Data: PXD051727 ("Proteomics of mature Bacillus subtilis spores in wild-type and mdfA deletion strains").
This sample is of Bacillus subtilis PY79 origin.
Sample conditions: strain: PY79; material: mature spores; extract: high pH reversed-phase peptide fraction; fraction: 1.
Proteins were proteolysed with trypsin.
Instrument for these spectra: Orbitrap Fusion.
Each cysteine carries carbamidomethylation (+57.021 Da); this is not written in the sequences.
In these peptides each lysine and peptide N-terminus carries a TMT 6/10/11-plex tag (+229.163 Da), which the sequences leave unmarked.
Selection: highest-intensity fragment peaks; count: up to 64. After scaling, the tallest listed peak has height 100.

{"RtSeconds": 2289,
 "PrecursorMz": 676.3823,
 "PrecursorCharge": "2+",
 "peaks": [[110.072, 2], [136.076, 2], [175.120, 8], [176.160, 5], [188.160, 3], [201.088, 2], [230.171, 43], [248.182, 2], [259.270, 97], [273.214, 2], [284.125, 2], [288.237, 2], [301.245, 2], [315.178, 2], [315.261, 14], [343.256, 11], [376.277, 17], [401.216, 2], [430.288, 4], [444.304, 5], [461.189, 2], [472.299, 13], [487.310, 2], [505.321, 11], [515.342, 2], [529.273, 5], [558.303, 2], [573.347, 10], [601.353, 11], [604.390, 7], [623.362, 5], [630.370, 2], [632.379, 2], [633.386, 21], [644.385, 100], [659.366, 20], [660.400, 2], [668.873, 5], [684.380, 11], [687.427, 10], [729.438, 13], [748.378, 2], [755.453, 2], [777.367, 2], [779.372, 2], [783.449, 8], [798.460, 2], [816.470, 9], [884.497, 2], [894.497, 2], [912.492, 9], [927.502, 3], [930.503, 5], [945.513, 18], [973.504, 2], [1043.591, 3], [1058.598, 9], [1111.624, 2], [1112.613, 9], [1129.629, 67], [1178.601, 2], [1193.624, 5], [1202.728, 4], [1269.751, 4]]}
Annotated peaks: 230.171 tag ion | 315.261 a1+ | 343.256 b1+ | 376.277 y1+ | 444.304 a2+ | 472.299 b2+ | 487.310 y2-H2O+ | 505.321 y2+ | 573.347 a3+ | 604.390 y3+ | 644.385 precursor-CH4SO++ | 684.380 b4-CH4SO+ | 687.427 y4-CH4SO+ | 748.378 b4+ | 783.449 b5-CH4SO+ | 816.470 y5-CH4SO+ | 912.492 b6-CH4SO+ | 945.513 y6-CH4SO+
Peptide call: IEEM(+15.99)VEK (90%)
Precursor mass error: +2.2 ppm
Share of listed intensity explained: 46%
Cleavages seen: 5 of 6
Source protein: Ribonuclease Y (rny, O31774)
Location: 284-290
Taxon: Bacillus subtilis
Stretches of unproven order: E3-M4